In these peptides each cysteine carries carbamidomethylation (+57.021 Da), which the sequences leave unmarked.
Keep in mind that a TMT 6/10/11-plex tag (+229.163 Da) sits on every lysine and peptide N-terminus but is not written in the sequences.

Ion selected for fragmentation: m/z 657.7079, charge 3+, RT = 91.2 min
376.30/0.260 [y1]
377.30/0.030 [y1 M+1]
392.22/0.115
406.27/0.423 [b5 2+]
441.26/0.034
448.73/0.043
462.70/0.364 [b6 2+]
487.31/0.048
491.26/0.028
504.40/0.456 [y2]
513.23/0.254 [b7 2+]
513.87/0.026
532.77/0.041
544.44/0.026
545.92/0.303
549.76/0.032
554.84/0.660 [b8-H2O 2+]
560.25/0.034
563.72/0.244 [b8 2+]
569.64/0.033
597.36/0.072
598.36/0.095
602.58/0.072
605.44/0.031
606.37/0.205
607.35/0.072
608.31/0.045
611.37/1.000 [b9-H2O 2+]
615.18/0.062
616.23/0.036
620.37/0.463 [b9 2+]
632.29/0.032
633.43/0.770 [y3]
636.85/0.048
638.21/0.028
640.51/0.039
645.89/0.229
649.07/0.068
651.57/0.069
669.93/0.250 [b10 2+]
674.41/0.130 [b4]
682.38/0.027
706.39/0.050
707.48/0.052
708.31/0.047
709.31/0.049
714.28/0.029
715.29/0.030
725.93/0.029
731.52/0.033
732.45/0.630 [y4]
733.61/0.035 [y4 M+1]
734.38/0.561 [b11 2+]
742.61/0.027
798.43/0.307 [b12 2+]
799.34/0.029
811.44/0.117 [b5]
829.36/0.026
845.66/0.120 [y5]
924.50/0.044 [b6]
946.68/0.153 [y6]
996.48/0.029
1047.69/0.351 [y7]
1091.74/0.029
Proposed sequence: CGLNHITTLVEQK
Estimated confidence: 99%
Molecular formula: C80[13C]8H149N21[15N]2O25S; Precursor error: -0.3 ppm; Explained intensity: 76%; Bond coverage: 9 of 12; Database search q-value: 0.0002; Organism: Paratrimastix pyriformis; Observed mass: 1970.102 Da; Stretches of unproven order: C1-N4

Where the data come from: The sample is from Paratrimastix pyriformis. The sample: material: cells; tmt channels: differential centrifugation subcellular fractions (LOPIT). Digestion enzyme: trypsin. These are CID spectra acquired on Orbitrap Fusion. Expect fragment mass errors of up to 0.5 m/z.